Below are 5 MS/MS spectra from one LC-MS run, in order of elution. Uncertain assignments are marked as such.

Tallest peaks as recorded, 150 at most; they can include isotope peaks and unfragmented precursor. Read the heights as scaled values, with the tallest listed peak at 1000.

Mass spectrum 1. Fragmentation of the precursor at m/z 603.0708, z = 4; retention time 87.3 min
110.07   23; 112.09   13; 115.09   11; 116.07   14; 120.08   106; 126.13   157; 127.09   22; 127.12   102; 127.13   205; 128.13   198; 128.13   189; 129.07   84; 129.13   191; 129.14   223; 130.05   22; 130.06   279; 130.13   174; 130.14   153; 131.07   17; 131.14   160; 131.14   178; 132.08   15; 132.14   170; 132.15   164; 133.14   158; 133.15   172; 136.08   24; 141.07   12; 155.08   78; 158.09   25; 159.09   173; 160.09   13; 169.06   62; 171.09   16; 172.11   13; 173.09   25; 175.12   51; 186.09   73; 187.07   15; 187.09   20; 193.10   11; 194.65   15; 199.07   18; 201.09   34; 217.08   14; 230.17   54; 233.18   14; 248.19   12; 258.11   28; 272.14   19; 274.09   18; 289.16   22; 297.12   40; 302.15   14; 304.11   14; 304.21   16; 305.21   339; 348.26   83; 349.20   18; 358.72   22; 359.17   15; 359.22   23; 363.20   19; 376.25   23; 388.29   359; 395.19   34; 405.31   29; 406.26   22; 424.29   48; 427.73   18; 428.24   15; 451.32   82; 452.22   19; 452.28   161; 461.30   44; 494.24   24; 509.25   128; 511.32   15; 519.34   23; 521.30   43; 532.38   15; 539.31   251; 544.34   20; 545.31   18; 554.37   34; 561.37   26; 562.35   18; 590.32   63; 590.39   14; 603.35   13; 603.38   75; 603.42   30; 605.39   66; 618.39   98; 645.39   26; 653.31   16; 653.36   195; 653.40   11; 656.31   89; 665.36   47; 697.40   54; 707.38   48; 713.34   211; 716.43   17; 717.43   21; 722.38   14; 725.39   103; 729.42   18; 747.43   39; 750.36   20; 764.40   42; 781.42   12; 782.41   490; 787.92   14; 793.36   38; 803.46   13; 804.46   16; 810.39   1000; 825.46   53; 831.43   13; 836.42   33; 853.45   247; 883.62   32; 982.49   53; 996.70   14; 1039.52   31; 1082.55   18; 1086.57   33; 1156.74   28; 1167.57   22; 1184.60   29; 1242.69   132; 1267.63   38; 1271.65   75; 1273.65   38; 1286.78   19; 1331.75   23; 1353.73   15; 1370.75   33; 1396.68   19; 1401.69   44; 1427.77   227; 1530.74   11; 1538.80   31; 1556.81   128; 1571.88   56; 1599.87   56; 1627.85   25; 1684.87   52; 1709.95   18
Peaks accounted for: 112.09 -> imm R-NH3, 120.08 -> imm F, 126.13 -> reporter, 127.09 -> int PG-CO, 127.12 -> reporter, 127.13 -> reporter, 128.13 -> reporter, 128.13 -> reporter, 129.07 -> int GA, 129.13 -> reporter, 129.14 -> reporter, 130.13 -> reporter, 130.14 -> reporter, 131.14 -> reporter, 131.14 -> reporter, 132.14 -> reporter, 132.15 -> reporter, 133.14 -> reporter, 133.15 -> reporter, 136.08 -> imm Y, 155.08 -> int PG, 158.09 -> y1-NH3, 159.09 -> imm W, 160.09 -> imm W 13C, 169.06 -> int EG-H2O, 173.09 -> int AE-CO, 175.12 -> y1, 186.09 -> int GQ, 187.07 -> int EG, 201.09 -> int AE, 258.11 -> int GAE, 272.14 -> y3-NH3, 289.16 -> y3, 302.15 -> int PGF, 305.21 -> cleaved tag, 359.17 -> int PGFG, 424.29 -> a1, 452.22 -> y4, 452.28 -> b1, 509.25 -> y5, 511.32 -> a2, 521.30 -> b2-H2O, 539.31 -> b2, 561.37 -> int QK[+304.2071], 618.39 -> int GQK[+304.2071], 656.31 -> y6, 697.40 -> a3, 707.38 -> b3-H2O, 713.34 -> y7, 725.39 -> b3, 747.43 -> int EGQK[+304.2071], 764.40 -> b4-H2O, 782.41 -> b4, 793.36 -> y8-NH3, 810.39 -> y8, 825.46 -> a5, 853.45 -> b5, 982.49 -> b6, 1039.52 -> b7, 1167.57 -> b8, 1242.69 -> y9, 1353.73 -> y10-NH3, 1370.75 -> y10, 1427.77 -> y11, 1538.80 -> y12-H2O, 1556.81 -> y12, 1571.88 -> a9, 1599.87 -> b9, 1627.85 -> y13, 1684.87 -> y14
Best hit: [+304.2071]-FSWGAEGQK[+304.2071]PGFGYGGR (99%)
Precursor mass error: +0.8 ppm

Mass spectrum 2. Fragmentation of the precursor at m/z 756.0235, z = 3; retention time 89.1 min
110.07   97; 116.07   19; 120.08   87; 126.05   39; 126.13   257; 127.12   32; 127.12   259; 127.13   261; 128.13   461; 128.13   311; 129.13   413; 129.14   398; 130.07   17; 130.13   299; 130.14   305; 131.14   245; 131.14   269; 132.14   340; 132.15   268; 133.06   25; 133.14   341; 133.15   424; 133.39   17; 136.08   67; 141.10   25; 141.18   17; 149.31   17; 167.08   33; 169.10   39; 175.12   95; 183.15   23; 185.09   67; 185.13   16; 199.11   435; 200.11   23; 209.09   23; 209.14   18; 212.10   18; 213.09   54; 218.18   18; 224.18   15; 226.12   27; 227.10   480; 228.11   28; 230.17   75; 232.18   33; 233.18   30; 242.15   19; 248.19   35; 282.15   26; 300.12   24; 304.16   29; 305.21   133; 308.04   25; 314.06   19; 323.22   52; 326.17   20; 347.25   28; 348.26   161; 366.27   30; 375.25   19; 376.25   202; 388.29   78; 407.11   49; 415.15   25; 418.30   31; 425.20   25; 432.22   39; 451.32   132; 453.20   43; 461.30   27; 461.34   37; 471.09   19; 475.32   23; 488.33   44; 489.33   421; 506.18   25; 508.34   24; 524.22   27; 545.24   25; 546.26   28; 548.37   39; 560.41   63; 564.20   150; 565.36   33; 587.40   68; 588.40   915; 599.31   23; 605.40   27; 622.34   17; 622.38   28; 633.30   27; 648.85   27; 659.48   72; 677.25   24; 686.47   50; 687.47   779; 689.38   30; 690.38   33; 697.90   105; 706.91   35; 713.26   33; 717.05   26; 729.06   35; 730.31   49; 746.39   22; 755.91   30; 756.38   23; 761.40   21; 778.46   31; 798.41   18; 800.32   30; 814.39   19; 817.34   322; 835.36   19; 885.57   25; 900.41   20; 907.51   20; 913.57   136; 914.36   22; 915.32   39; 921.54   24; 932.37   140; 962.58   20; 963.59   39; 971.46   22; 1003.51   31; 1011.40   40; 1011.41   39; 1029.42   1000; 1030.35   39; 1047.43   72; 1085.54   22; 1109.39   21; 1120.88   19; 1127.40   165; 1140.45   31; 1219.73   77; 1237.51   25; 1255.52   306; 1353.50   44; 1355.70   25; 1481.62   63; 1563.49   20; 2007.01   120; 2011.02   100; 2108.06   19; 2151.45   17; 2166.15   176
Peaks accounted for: 126.13 -> reporter, 127.12 -> reporter, 127.12 -> reporter, 127.13 -> reporter, 128.13 -> reporter, 128.13 -> reporter, 129.13 -> reporter, 129.14 -> reporter, 130.13 -> reporter, 130.14 -> reporter, 131.14 -> reporter, 131.14 -> reporter, 132.14 -> reporter, 132.15 -> reporter, 133.14 -> reporter, 133.15 -> reporter, 175.12 -> y1, 185.09 -> int PD-CO, 199.11 -> int PE-CO, 200.11 -> int PE-CO 13C, 209.09 -> int PE-H2O, 213.09 -> int PD, 227.10 -> int PE, 228.11 -> int PE 13C, 300.12 -> int PDS, 304.16 -> y2, 305.21 -> cleaved tag, 326.17 -> int VPE, 348.26 -> a1, 376.25 -> b1, 415.15 -> int PDSD, 432.22 -> y3, 453.20 -> int PEPE, 461.34 -> a2, 489.33 -> b2, 546.26 -> y4, 560.41 -> a3, 564.20 -> y9++, 588.40 -> b3, 659.48 -> a4, 677.25 -> y11++, 687.47 -> b4, 713.26 -> y5, 730.31 -> y6-H3PO4, 817.34 -> y7-H3PO4, 885.57 -> a6, 913.57 -> b6, 915.32 -> y7, 932.37 -> y8-H3PO4, 1029.42 -> y9-H3PO4, 1030.35 -> y8, 1109.39 -> y9-H2O, 1127.40 -> y9, 1255.52 -> y11-H3PO4, 1353.50 -> y11, 1481.62 -> y13-H3PO4
Best hit: [+304.2071]-ALVVPEPEPDSDS[+79.9663]NQER (80%) or [+304.2071]-ALVVPEPEPDS[+79.9663]DSNQER (20%)
Positional isomers that this scan does not fully resolve.

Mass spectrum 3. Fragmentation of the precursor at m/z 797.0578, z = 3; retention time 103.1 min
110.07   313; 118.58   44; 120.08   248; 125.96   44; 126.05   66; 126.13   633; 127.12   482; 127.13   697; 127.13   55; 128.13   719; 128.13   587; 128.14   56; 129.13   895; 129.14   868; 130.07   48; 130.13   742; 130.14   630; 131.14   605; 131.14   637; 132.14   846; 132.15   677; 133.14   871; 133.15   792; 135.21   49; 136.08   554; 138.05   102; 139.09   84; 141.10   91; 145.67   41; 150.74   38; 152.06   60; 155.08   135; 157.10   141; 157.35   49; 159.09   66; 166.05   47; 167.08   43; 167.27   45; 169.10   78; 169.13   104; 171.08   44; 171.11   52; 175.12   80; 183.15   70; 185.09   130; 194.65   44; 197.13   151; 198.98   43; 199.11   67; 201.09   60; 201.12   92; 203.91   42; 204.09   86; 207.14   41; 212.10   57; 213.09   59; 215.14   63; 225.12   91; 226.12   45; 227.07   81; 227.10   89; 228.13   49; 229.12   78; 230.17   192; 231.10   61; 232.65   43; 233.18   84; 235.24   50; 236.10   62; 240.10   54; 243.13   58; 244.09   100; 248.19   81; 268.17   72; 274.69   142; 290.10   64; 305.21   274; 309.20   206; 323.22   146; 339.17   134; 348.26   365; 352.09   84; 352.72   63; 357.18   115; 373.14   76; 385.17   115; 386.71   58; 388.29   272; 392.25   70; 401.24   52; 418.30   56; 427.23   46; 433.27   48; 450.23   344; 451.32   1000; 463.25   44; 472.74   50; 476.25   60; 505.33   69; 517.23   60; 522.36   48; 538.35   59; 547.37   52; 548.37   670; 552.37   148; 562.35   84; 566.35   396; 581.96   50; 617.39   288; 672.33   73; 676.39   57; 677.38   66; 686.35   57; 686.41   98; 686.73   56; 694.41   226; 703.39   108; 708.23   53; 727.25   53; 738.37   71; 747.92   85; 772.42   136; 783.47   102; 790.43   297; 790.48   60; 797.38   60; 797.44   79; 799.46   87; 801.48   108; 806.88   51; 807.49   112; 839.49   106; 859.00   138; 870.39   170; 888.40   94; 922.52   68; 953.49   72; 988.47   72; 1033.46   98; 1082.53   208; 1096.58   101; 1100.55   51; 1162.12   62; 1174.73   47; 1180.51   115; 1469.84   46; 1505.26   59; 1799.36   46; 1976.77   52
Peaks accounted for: 126.13 -> reporter, 127.12 -> reporter, 127.13 -> reporter, 127.13 -> reporter, 128.13 -> reporter, 128.13 -> reporter, 128.14 -> reporter, 129.13 -> reporter, 129.14 -> reporter, 130.13 -> reporter, 130.14 -> reporter, 131.14 -> reporter, 131.14 -> reporter, 132.14 -> reporter, 132.15 -> reporter, 133.14 -> reporter, 133.15 -> reporter, 136.08 -> imm Y, 290.10 -> int SSD, 305.21 -> cleaved tag, 357.18 -> int DLQ, 392.25 -> b1, 451.32 -> y1, 505.33 -> b2, 566.35 -> y2, 672.33 -> b3, 676.39 -> y3-H2O, 677.38 -> y3-NH3, 694.41 -> y3, 703.39 -> b4-H3PO4, 790.43 -> b5-H3PO4, 807.49 -> y4, 870.39 -> b5-H2O, 888.40 -> b5, 922.52 -> y5, 953.49 -> b6-H3PO4, 1033.46 -> b6-H2O, 1082.53 -> b7-H3PO4, 1096.58 -> y7, 1180.51 -> b7
Best hit: [+304.2071]-SLS[+79.9663]ESYELSSDLQDK[+304.2071] (99%)
Precursor mass error: -3.3 ppm

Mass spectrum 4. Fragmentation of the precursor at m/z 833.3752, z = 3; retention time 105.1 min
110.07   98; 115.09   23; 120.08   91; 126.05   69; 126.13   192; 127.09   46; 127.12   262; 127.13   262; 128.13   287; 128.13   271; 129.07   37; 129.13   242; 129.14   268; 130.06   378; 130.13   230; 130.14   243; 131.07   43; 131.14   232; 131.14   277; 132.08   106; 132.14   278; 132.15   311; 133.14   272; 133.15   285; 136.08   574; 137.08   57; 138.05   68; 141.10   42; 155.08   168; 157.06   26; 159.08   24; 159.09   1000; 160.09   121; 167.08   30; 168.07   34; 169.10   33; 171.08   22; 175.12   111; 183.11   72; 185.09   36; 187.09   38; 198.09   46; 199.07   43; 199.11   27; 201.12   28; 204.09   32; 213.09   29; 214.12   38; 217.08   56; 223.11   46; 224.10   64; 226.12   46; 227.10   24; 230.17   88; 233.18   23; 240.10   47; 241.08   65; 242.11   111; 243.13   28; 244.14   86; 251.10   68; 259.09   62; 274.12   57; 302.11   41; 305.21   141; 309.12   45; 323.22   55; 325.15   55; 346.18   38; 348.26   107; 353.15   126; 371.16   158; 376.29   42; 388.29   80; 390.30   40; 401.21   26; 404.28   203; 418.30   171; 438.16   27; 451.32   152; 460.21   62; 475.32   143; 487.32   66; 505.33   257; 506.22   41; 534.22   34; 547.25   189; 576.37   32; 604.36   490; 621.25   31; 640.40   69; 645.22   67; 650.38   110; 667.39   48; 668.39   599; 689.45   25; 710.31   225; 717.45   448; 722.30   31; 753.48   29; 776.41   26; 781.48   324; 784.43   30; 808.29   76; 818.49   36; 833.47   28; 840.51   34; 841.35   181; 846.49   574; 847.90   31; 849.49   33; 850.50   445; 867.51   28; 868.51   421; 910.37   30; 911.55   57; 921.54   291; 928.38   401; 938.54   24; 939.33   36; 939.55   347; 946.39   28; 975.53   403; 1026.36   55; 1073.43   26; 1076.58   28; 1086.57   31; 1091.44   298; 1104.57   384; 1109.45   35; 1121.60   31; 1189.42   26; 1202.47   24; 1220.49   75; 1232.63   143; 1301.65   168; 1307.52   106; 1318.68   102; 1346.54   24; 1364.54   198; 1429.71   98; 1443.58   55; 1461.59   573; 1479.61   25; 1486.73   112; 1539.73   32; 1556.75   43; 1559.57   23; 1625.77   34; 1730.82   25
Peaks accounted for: 126.13 -> reporter, 127.09 -> int PG-CO, 127.12 -> reporter, 127.13 -> reporter, 128.13 -> reporter, 128.13 -> reporter, 129.13 -> reporter, 129.14 -> reporter, 130.13 -> reporter, 130.14 -> reporter, 131.14 -> reporter, 131.14 -> reporter, 132.14 -> reporter, 132.15 -> reporter, 133.14 -> reporter, 133.15 -> reporter, 136.08 -> imm Y, 137.08 -> imm Y 13C, 141.10 -> int AP-CO, 155.08 -> int PG, 159.08 -> int SA, 169.10 -> int AP, 175.12 -> y1, 183.11 -> int LS-H2O, 199.07 -> int SE-H2O, 201.12 -> int LS, 217.08 -> int SE, 223.11 -> int SY-CO, 224.10 -> int PGS-H2O, 226.12 -> int APG, 242.11 -> int PGS, 244.14 -> y2-H3PO4, 251.10 -> int SY, 305.21 -> cleaved tag, 371.16 -> int PGSE, 390.30 -> a1, 418.30 -> b1, 460.21 -> y4-H3PO4, 487.32 -> b2-H2O, 505.33 -> b2, 534.22 -> int PGSEY, 547.25 -> y5-H3PO4, 621.25 -> int PGSEYS, 640.40 -> a3, 645.22 -> y5, 650.38 -> b3-H2O, 668.39 -> b3, 710.31 -> y6-H3PO4, 753.48 -> a4, 781.48 -> b4, 808.29 -> y6, 840.51 -> a5, 841.35 -> y7-H3PO4, 850.50 -> b5-H2O, 868.51 -> b5, 911.55 -> a6, 921.54 -> b6-H2O, 928.38 -> y8-H3PO4, 939.33 -> y7, 939.55 -> b6, 1026.36 -> y8, 1091.44 -> y9-H3PO4, 1189.42 -> y9, 1220.49 -> y10-H3PO4, 1307.52 -> y11-H3PO4, 1364.54 -> y12-H3PO4, 1461.59 -> y13-H3PO4, 1559.57 -> y13
Best hit: [+304.2071]-LSYLSAPGSEYSMYSTDS[+79.9663]R (65%) or [+304.2071]-LSYLSAPGSEYSMYST[+79.9663]DSR (25%) or [+304.2071]-LSYLSAPGSEYSMYS[+79.9663]TDSR (5%)
Positional isomers that this scan does not fully resolve.

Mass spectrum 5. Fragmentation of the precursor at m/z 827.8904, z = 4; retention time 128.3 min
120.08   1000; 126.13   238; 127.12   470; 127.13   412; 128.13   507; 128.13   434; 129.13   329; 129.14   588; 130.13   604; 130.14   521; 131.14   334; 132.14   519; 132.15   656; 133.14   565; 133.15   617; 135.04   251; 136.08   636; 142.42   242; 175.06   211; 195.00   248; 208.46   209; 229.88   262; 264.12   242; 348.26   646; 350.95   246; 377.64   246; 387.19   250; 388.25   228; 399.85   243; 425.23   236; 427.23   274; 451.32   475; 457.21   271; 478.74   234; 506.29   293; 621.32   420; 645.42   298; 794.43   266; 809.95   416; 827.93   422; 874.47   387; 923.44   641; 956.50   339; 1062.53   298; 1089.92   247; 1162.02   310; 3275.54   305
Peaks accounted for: 120.08 -> imm F, 126.13 -> reporter, 127.12 -> reporter, 127.13 -> reporter, 128.13 -> reporter, 128.13 -> reporter, 129.13 -> reporter, 129.14 -> reporter, 130.13 -> reporter, 130.14 -> reporter, 131.14 -> reporter, 132.14 -> reporter, 132.15 -> reporter, 133.14 -> reporter, 133.15 -> reporter, 136.08 -> imm Y, 451.32 -> y1, 506.29 -> b3, 621.32 -> b4, 794.43 -> y10++, 809.95 -> y11-H3PO4++, 874.47 -> y12-H3PO4++, 923.44 -> b7, 1062.53 -> y14++
Best hit: [+304.2071]-GSGDTSNFDDYEEEEIRVS[+79.9663]ITEK[+304.2071] (60%) or [+304.2071]-GSGDTSNFDDYEEEEIRVSIT[+79.9663]EK[+304.2071] (25%)
Positional isomers that this scan does not fully resolve.

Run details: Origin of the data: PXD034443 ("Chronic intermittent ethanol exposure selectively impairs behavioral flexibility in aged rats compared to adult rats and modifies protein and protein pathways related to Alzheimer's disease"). Taxon: Rattus norvegicus. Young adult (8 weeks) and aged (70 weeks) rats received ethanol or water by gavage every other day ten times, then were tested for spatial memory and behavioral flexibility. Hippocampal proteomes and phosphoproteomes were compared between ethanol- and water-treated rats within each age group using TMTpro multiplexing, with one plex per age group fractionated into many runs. The sample: material: hippocampus; time: aged (70 weeks old at start); extract: phosphopeptide enrichment; tmt mix: ethanol gavage and water gavage rats; fraction: 5. The peptides come from proteins digested with trypsin. Data were collected on Q Exactive HF.